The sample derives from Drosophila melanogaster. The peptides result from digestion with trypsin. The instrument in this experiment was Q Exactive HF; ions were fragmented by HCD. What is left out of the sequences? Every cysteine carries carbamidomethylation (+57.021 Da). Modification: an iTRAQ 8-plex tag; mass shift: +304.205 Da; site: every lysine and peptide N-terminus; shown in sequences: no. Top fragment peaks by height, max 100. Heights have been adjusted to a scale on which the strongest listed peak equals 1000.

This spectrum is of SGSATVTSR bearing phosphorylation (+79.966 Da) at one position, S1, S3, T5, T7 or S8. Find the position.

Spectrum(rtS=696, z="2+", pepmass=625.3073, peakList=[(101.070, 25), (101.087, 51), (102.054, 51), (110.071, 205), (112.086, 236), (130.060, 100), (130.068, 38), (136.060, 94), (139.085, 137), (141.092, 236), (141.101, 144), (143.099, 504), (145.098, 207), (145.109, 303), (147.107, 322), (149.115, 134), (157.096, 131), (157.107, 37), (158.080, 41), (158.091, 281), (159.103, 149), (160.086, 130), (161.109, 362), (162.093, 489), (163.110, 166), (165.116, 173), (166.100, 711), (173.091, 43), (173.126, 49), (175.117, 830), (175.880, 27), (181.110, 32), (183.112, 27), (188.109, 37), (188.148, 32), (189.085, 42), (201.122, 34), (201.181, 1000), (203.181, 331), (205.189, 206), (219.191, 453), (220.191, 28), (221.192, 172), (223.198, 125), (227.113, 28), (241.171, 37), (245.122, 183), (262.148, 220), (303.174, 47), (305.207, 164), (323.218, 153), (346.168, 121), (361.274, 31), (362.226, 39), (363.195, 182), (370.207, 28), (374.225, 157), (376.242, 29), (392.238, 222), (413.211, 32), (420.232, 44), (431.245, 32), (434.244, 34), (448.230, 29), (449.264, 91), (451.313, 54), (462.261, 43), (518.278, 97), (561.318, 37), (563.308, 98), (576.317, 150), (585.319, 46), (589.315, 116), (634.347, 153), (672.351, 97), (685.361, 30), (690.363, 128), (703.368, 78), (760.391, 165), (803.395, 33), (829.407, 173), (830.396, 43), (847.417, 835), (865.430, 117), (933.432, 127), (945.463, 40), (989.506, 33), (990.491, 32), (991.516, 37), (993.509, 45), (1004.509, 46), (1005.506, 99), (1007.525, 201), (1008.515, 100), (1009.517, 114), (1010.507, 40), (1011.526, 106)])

The site is S3: SGS(+79.97)ATVTSR. Agreement with b1 at 392.238 and b2 at 449.264 is found for S3 but not for S1. There is a fit between y5 at 563.308 and y6 at 634.347 and S3, and none between y5 at 563.308 and y6 at 634.347 and T5. The assignment to S3 agrees with y3 at 363.195, y5 at 563.308 and y6 at 634.347, while the assignment to T7 does not.

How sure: 0.99
Ions assigned:
175.117,y1
262.148,y2
363.195,y3
462.261,y4
563.308,y5
634.347,y6
392.238,b1
449.264,b2
157.107,y1-H2O
158.091,y1-NH3
245.122,y2-NH3
346.168,y3-NH3
703.368,y7-H3PO4
760.391,y8-H3PO4
518.278,b3-H3PO4
589.315,b4-H3PO4
690.363,b5-H3PO4
576.317,parent-H3PO4++
112.086,Imm-R-NH3